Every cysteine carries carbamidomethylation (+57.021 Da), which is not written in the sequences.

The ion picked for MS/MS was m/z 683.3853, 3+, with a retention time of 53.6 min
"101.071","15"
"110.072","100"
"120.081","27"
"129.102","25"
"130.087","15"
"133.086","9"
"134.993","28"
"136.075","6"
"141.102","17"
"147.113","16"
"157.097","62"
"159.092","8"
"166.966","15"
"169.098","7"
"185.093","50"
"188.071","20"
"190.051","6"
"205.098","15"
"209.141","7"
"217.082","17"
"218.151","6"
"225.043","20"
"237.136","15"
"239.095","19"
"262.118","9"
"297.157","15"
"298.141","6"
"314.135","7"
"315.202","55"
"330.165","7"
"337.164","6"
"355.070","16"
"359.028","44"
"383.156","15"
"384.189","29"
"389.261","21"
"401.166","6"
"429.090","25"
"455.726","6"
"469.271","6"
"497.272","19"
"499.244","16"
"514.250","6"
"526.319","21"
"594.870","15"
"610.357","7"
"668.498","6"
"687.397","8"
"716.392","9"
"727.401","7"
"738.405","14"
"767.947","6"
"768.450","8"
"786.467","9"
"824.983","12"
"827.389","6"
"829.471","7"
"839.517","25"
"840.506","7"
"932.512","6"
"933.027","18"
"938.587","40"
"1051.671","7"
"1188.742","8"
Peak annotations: 389.261 y3 +HVK(+6), 526.319 y4 +H, 839.517 y7 +TIV, 938.587 y8 +V, 1051.671 y9 +I, 1188.742 y10 +H, 594.870 y10^2, 767.947 y13^2 +FAQ, 185.093 b2 +SP, 401.166 b4 +SE, 514.250 b5 +L, 499.244 b9^2, 383.156 b4-H2O, 157.097 a2, 314.135 int(PSE), 330.165 int(SEL), 337.164 int(AQH), 101.071 imm(Q), 110.072 imm(H), 120.081 imm(F), 768.450 y13^2+i
Top candidate: SPSELFAQHIVTIVHHVK(+6) (prob. 99%)
Modifications: a heavy SILAC label on K18
Calculated monoisotopic mass: 2047.1310 Da
Explained intensity: 43%
Backbone bonds with an ion: 9 of 17
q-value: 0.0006
Species: Mus musculus
Observed mass: 2047.134 Da

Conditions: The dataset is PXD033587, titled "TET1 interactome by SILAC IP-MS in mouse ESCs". The biological material was derived from Mus musculus. The study asks whether TET1 has catalytic activity-independent functions at bivalent genes in mouse embryonic stem cells by mapping its protein interactome. FLAG-tagged TET1 immunoprecipitates were compared with empty-vector immunoprecipitates by SILAC, in two label-swapped biological replicates. The sample: material: embryonic stem cells; silac mix: Tet1 FLAG IP (light) vs empty vector IP (heavy). Digestion was done with trypsin. Peptides were fragmented with HCD and the spectra were recorded on LTQ Orbitrap Velos.